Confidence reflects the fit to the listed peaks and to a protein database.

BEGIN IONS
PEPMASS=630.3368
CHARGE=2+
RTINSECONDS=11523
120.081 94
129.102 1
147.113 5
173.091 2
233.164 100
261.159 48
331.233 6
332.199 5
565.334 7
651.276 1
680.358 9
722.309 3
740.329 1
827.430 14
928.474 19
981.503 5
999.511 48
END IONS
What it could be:
1. FLATFDSFAIK: 0.99
Elemental formula: C62H90N12O16; Calculated mass: 1258.6598 Da; Error: -0.6 ppm; Matched intensity: 99%; Protein: Thiol:disulfide interchange protein (dsbA, Q88RK2); Protein positions: 145-155; Observed mass: 1258.659 Da
Labelled peaks: 120.081 is F immonium; 129.102 is y1-H2O; 147.113 is y1; 173.091 is AT internal; 233.164 is a2; 261.159 is b2; 331.233 is y3; 332.199 is b3; 565.334 is y5; 680.358 is y6; 827.430 is y7; 928.474 is y8; 981.503 is y9-H2O; 999.511 is y9

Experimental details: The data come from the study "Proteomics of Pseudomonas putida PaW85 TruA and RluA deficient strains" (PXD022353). Source species: Pseudomonas putida KT2440. Conditions of this sample: strain: PaW85 (KT2440 isogenic); material: whole cells; genotype: rluA deletion; medium: M9 glucose + casamino acids; time: mid-log phase. Enzyme: trypsin. MS used: LTQ Orbitrap XL.